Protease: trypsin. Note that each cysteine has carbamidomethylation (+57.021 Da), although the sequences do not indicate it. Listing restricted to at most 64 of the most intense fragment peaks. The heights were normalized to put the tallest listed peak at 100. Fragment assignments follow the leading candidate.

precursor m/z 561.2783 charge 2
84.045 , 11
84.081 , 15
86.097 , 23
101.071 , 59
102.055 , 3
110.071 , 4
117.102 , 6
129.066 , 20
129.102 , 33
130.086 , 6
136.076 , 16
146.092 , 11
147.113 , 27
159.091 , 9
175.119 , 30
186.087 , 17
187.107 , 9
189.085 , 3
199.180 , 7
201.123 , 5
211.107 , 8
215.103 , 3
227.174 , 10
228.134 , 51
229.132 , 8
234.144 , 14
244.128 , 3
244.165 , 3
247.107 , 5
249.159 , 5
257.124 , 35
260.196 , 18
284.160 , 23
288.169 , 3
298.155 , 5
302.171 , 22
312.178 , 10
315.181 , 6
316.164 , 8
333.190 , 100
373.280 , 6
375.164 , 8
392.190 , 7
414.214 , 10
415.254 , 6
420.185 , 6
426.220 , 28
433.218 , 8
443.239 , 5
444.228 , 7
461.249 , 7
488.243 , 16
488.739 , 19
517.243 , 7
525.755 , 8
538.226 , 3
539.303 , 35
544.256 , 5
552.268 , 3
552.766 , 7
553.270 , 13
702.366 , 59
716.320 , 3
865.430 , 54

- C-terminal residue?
  R, that is, arginine.

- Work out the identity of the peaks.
  175.119 = y1 +R; 312.178 = y2 +H; 426.220 = y3 +N; 539.303 = y4 +I; 702.366 = y5 +Y; 865.430 = y6 +Y; 433.218 = y6²⁺; 525.755 = y8²⁺ +GQ; 129.066 = b2 +AG; 257.124 = b3 +Q; 420.185 = b4 +Y; 488.739 = y7-NH3²⁺; 517.243 = y8-NH3²⁺; 101.071 = a2; 229.132 = a3; 392.190 = a4; 552.268 = precursor-H2O²⁺; 552.766 = precursor-NH3²⁺; 186.087 = GQ internal; 228.134 = IN internal; 84.045 = imm Q-NH3; 86.097 = imm L/I; 110.071 = imm H; 136.076 = imm Y

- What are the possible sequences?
  AGQYYINHR
Match confidence: 0.99

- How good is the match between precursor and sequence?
  m/z (calc) = 561.2780; error = +0.6 ppm.

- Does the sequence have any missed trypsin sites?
  No, none.